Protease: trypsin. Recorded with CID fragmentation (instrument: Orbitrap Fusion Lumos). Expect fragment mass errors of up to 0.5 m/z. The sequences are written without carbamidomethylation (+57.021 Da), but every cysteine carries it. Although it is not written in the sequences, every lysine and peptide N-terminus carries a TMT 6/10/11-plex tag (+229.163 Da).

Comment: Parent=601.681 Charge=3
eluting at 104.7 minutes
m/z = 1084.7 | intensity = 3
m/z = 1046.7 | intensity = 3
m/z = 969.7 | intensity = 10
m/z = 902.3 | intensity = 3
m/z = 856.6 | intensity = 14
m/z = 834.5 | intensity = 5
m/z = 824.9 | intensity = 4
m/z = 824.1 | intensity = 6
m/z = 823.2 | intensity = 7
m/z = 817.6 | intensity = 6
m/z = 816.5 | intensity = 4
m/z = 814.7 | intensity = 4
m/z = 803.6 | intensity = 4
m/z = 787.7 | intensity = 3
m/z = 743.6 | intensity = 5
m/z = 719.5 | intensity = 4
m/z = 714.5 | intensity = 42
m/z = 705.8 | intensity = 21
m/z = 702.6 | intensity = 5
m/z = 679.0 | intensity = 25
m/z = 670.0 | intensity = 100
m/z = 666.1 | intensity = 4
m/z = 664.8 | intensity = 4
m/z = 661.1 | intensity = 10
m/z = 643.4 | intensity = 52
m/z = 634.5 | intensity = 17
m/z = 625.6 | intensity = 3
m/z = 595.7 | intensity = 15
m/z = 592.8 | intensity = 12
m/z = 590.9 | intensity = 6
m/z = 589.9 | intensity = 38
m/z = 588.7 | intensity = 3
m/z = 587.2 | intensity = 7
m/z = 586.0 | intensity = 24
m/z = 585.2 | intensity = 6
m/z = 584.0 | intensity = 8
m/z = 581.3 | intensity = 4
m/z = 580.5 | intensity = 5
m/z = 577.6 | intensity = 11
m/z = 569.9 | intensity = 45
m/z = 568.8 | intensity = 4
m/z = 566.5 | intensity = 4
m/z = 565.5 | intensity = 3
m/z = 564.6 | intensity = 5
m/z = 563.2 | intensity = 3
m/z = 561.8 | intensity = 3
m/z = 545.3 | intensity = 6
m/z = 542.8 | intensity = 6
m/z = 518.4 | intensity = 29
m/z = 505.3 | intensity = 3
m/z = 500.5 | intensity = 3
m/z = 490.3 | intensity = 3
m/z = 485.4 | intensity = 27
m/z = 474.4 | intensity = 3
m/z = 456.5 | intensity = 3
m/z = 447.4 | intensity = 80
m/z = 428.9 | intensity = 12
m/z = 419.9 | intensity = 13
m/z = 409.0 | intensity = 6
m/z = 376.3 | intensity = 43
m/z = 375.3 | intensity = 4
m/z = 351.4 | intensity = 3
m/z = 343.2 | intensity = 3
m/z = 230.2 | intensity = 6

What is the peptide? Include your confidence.
1) DLSPTLIDNSAAK, 0.99

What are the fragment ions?
y1 at 376.3, b6-H2O 2+ at 419.9, b6 2+ at 428.9, y2 at 447.4, y7 2+ at 474.4, b7 2+ at 485.4, y3 at 518.4, b8 2+ at 542.8, b3 at 545.3, p-H2O 3+ at 595.7, b10-H2O 2+ at 634.5, b10 2+ at 643.4, b11-H2O 2+ at 670.0, b11 2+ at 679.0, b12 2+ at 714.5, y5 at 719.5, b5 at 743.6, y6-H2O at 816.5, y6 at 834.5, b6 at 856.6, b7 at 969.7, b8 at 1084.7

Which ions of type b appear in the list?
b3, b5, b6, b7, b8, b10, b11 and b12.

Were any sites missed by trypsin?
Zero.

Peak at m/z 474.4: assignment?
m/z 474.4 is y7 2+: the last 7 residues (IDNSAAK), charge 2+.